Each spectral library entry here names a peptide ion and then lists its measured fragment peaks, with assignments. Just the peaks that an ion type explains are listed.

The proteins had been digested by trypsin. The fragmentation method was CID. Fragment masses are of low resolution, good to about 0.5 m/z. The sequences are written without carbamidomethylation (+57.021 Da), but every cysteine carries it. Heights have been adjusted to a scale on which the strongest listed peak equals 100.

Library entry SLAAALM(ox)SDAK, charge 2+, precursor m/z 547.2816
201.0 (33) "b2";
272.0 (36) "b3";
343.2 (31) "b4";
396.1 (30) "b5-18";
414.1 (72) "b5";
420.0 (27) "y4";
447.2 (43) "y9^2+";
527.3 (53) "b6";
537.9 (96) "parent-18^2+";
567.1 (55) "y5";
680.1 (100) "y6";
681.1 (30) "y6 M+1";
751.1 (49) "y7";
822.1 (30) "y8";
893.2 (56) "y9";
894.1 (30) "y9 M+1"
Confidence: 99%